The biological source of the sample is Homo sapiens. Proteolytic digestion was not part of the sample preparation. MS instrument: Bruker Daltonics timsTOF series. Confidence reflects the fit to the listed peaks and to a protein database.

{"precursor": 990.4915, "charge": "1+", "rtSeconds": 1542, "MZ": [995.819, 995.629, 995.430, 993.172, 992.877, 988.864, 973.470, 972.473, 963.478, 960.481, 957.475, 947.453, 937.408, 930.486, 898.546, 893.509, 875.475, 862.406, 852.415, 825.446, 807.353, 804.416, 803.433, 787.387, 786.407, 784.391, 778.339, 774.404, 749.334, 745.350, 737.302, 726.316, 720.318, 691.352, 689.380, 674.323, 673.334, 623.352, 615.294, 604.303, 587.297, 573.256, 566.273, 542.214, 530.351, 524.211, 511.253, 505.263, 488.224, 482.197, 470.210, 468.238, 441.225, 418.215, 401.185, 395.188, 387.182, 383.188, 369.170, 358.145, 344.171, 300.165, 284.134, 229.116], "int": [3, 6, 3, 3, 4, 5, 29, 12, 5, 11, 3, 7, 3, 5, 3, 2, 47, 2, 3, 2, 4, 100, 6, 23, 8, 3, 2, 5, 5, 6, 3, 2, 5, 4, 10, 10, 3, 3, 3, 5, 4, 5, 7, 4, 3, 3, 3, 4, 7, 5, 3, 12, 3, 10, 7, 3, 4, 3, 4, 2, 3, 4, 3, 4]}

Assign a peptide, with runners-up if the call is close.
DIASVSGRW, 0.99

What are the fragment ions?
418.215 → y3
505.263 → y4
604.303 → y5
691.352 → y6
875.475 → y8
229.116 → b2
300.165 → b3
387.182 → b4
786.407 → b8
488.224 → y4-NH3
587.297 → y5-NH3
673.334 → y6-H2O
674.323 → y6-NH3
745.350 → y7-NH3
369.170 → b4-H2O
468.238 → b5-H2O
972.473 → parent-H2O
973.470 → parent-NH3

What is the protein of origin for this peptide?
Protein bicaudal C homolog 1 (BICC1, Q9H694), residues 966 to 974.

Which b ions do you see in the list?
b2, b3, b4 and b8.

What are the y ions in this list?
y3, y4, y5, y6 and y8.